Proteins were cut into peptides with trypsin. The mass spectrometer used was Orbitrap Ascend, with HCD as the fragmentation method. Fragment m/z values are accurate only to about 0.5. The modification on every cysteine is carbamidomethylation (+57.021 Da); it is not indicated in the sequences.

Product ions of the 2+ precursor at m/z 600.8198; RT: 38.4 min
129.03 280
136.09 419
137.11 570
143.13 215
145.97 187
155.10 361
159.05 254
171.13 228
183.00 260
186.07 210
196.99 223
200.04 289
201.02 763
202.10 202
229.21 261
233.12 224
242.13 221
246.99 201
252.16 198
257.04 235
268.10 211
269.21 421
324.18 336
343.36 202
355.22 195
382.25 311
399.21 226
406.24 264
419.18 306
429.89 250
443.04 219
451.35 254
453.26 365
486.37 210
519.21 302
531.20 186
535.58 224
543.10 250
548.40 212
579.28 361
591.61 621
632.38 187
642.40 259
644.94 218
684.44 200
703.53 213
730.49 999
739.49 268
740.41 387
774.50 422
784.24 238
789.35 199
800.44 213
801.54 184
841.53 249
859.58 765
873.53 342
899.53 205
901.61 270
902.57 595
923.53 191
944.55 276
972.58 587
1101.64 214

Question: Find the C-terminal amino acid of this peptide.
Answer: Lysine, K.

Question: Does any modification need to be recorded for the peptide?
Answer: Yes. On the peptide: a heavy SILAC label on K11.

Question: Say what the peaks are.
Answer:
155.10: y1+
269.21: y3+
382.25: y4+
453.26: y5+
730.49: y7+
859.58: y8+
972.58: y9+
229.21: b2+
137.11: y1-H2O+
252.16: y3-NH3+
841.53: y8-H2O+
324.18: b3-H2O+
201.02: a2+
591.61: prec-H2O++
136.09: Imm-Y

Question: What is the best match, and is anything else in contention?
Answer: EVLEYNAIGGK(+8.01)
Confidence: 0.99
Alternative assignments: none

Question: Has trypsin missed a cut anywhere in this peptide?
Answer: No site was missed.

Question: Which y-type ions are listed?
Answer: y1, y3, y4, y5, y7, y8 and y9.